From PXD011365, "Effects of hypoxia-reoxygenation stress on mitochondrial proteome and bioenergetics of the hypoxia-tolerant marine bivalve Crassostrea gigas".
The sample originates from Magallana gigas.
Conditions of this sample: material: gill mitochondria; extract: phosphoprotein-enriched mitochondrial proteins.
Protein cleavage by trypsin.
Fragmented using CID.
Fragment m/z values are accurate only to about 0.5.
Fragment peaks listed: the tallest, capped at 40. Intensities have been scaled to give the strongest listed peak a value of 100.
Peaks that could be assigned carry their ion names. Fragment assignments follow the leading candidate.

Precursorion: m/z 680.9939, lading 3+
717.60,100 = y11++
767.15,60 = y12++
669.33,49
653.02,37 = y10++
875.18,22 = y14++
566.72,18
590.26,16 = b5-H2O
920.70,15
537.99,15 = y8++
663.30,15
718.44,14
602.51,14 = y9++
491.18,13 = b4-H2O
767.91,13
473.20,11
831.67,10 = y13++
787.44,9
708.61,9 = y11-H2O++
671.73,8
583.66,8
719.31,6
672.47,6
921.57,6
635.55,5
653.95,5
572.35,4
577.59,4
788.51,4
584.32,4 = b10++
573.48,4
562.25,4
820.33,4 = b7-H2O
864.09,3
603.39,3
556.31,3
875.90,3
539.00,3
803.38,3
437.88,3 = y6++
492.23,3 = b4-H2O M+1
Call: EYSEVETEAEWIRPFR - confident, 99%
Modified residues: none
Formula: C92H133N23O30
Mass error: +0.5 ppm
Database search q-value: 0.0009